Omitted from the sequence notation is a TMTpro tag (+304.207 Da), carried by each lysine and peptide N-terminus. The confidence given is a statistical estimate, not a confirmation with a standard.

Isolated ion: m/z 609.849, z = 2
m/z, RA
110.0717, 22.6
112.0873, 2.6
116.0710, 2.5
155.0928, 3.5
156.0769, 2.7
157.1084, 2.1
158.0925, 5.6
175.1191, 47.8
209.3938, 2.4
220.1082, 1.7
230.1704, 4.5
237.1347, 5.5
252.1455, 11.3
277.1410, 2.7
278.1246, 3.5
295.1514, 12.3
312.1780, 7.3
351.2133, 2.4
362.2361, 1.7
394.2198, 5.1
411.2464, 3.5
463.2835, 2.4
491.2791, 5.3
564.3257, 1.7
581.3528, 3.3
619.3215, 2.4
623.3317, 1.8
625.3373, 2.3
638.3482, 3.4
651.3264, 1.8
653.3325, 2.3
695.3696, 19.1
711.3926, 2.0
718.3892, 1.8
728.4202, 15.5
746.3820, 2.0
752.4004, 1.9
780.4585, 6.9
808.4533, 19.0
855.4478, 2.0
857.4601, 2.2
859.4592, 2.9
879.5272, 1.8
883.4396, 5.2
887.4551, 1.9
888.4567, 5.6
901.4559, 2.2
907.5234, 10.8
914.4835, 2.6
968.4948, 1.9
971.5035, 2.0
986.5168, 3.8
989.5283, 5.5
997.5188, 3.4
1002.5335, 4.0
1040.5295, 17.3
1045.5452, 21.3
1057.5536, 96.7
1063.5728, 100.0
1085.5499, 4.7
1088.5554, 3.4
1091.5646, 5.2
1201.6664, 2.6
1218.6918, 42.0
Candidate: GEFGIVHR
Confidence in the match: 99%
Modifications: only the fixed ones; Elemental formula: C49[13C]7H88N14[15N]2O14; Calculated monoisotopic mass: 1217.6841 Da; Intensity explained: 41%; Backbone bonds with an ion: 7 of 7; Source protein: Titin (TTN, Q8WZ42)
Fragment matches:
mz,ion
110.0717,immonium H
112.0873,immonium R-NH3
157.1084,y1-H2O+
158.0925,y1-NH3+
175.1191,y1+
295.1514,y2-NH3+
312.1780,y2+
362.2361,b1+
394.2198,y3-NH3+
411.2464,y3+
463.2835,a2+
491.2791,b2+
564.3257,y5-NH3+
581.3528,y5+
638.3482,b3+
695.3696,b4+
711.3926,y6-NH3+
728.4202,y6+
780.4585,a5+
808.4533,b5+
857.4601,y7+
879.5272,a6+
907.5234,b6+
1218.6918,precursor+

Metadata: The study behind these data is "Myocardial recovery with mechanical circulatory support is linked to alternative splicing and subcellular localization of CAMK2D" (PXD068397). Source species: Homo sapiens. Protease for the digest: trypsin. Instrument of acquisition: Q Exactive HF-X. Charge deconvolution was applied to those fragments whose charge was readable.